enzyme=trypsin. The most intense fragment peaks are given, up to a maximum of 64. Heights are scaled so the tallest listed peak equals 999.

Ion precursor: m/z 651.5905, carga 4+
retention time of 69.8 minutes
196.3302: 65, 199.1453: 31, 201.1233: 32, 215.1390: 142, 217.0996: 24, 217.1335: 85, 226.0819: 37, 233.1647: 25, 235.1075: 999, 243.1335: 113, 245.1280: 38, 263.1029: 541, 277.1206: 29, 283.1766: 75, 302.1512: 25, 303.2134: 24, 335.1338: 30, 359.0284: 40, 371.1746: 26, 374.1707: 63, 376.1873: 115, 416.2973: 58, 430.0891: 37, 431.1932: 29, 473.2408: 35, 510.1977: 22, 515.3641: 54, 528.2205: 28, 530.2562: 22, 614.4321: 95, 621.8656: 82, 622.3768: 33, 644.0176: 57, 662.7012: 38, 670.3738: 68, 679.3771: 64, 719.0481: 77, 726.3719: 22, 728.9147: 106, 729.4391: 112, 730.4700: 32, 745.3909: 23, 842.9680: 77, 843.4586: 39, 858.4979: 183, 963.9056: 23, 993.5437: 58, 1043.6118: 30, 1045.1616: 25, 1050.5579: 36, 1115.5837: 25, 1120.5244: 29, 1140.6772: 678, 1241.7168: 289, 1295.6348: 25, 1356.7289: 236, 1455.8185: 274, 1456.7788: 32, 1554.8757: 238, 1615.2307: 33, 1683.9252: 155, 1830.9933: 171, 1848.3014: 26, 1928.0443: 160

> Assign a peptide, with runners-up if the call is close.
DFLENGPFEVVDTPGKEDVVLKR
ID confidence: 99%
Other candidates: none

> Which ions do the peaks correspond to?
303.2134 y2
416.2973 y3
515.3641 y4
614.4321 y5
858.4979 y7
1043.6118 y9
1140.6772 y10
1241.7168 y11
1356.7289 y12
1455.8185 y13
1554.8757 y14
1683.9252 y15
1830.9933 y16
1928.0443 y17
263.1029 b2
376.1873 b3
670.3738 y12-NH3++
235.1075 a2
199.1453 int. VV
215.1390 int. LE-CO
217.1335 int. PF-CO
243.1335 int. LE
245.1280 int. PF
283.1766 int. PGK
302.1512 int. GPF
374.1707 int. PFE
431.1932 int. GPFE
473.2408 int. PFEV

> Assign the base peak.
The peak at m/z 235.1075 comes from a2, that is, the first 2 residues (DF), charge 1+, minus CO.

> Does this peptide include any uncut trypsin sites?
The sequence shows 2: after K16 and K22.